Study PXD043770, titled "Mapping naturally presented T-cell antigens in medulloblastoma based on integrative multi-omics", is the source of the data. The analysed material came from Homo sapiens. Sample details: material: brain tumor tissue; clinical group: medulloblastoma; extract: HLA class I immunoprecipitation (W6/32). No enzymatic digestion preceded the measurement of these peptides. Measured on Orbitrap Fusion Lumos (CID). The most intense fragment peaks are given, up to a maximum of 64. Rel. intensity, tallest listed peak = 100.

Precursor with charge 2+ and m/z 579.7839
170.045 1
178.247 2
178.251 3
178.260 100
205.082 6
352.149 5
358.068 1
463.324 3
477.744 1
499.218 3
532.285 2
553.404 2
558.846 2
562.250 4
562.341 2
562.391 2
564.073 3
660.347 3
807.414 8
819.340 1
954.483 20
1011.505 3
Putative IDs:
1. RLFDQFFGE | 0.99
Formula: C55H75N13O15
Error: +2.3 ppm
Bonds covered: 5 of 8
Observed mass: 1157.553 Da
Stretches of unproven order: R1-D4
Fragment annotation:
- 205.082: y2
- 352.149: y3
- 499.218: y4
- 532.285: b4
- 660.347: b5
- 807.414: b6
- 954.483: b7
- 477.744: b7++
- 1011.505: b8